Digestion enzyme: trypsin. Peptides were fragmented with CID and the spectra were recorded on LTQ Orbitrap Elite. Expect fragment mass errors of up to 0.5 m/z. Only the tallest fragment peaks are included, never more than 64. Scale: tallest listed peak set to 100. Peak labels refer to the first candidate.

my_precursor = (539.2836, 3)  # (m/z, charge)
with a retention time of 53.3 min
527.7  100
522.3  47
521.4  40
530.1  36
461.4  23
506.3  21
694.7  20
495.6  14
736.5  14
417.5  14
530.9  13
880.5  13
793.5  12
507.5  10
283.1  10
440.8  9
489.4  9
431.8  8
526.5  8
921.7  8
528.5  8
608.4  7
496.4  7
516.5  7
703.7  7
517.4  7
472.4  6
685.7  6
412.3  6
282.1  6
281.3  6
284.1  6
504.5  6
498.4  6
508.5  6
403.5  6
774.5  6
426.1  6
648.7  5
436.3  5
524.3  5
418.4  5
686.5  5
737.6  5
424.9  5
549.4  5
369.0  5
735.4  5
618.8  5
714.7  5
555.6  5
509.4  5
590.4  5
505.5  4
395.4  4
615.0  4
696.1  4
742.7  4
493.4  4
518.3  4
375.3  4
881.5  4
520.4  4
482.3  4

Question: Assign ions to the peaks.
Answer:
431.8: b9-H2O++ or y8-H2O++
436.3: b4+
440.8: y8++ or b9++
489.4: b5-H2O+ or b10-H2O++
522.3: y4+
590.4: b6-H2O+
608.4: b6+
736.5: y6+ or b7+
793.5: y7+
880.5: y8+ or b9+

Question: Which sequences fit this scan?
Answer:
- LPPQATQSGDVDIFK [confident, 99%]

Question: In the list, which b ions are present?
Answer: b4 and b6.